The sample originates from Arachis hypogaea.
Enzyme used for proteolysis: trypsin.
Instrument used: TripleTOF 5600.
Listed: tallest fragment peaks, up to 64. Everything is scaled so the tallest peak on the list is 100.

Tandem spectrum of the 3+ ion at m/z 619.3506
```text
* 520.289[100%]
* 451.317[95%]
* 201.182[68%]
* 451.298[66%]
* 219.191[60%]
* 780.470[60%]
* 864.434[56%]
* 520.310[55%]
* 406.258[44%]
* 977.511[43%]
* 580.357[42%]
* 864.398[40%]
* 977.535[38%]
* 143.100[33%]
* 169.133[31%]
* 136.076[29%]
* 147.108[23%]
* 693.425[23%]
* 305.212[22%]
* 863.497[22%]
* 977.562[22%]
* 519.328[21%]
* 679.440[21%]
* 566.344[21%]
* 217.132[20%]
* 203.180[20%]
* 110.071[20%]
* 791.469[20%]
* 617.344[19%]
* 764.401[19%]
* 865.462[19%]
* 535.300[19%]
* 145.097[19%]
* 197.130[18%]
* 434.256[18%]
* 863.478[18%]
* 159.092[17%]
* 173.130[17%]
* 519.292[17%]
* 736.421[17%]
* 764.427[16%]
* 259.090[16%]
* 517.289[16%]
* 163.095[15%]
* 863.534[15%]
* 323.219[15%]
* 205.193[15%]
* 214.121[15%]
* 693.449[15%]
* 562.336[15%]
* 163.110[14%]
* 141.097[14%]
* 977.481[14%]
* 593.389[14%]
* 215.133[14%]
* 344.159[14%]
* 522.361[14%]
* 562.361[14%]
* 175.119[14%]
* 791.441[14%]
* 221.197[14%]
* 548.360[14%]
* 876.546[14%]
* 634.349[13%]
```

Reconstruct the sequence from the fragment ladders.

Precursor neutral mass is 1855.030 Da (m/z 619.3506, charge state 3+).

For the y series, read from the C-terminus and start from water plus a proton (19.018):
y1 451.317: +432.299 = K(+304.21)
y2 580.357: +129.040 = E
y3 693.449: +113.092 = L/I
y4 780.470: +87.021 = S
Step from the last y ion to MH+: 1075.57 = a gap that this step does not resolve

b series from the N-terminal end, starting value H+ (1.007):
b1 406.258: +405.251 = T with the terminal +304.21
b2 520.310: +114.052 = N
b3 617.344: +97.034 = P
b4 764.427: +147.083 = F
b5 863.497: +99.070 = V
b6 977.535: +114.038 = N

b 977.535 plus y 780.470 differs from the neutral mass plus two protons by 99.04 = V

The matching sequence is (itraq8)-TNPFVNVSLEK(itraq8), which has a calculated mass of 1855.066 Da. These steps cannot tell L from I.

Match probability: 99%
Fragment ions: 305.212 [intact tag], 406.258 [b1+], 451.317 [y1+], 520.310 [b2+], 562.361 [y2-H2O+], 580.357 [y2+], 617.344 [b3+], 693.449 [y3+], 764.427 [b4+], 780.470 [y4+], 863.497 [b5+], 977.535 [b6+]